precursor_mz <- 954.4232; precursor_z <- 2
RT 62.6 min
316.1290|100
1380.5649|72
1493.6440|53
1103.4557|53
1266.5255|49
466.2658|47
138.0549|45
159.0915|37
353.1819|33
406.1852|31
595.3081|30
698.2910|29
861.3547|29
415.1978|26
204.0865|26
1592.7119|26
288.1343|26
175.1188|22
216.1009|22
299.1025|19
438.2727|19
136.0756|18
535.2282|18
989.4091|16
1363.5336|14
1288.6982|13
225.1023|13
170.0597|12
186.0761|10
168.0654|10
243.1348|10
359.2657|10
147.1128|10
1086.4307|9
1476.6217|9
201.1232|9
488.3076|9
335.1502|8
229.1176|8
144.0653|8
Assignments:
- imm(Y), 136.0756
- imm(W), 159.0915
- y1, 175.1188
- internal-EV-CO, 201.1232
- internal-EV, 229.1176
- a2, 288.1343
- b2, 316.1290
- y2, 335.1502
- y3, 406.1852
- b3, 415.1978
- y4, 535.2282
- y5, 698.2910
- y6, 861.3547
- y7, 989.4091
- y8-NH3, 1086.4307
- y8, 1103.4557
- y9, 1266.5255
- y10-NH3, 1363.5336
- y10, 1380.5649
- y11-NH3, 1476.6217
- y11, 1493.6440
- y12, 1592.7119
Ranking:
* WEVLNYNQYYEAC(cam)R (prob. 0.99)
Modified residues: carbamidomethylation on C13
Calculated mass: 1906.8308 Da
Mass error: +0.5 ppm
Explained intensity: 66%

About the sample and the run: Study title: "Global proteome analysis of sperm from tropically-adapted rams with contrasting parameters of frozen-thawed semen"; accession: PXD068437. Organism: Ovis aries. Sample conditions: strain: hair sheep. Digestion was done with trypsin. Measurements were performed with Q Exactive Plus as the instrument.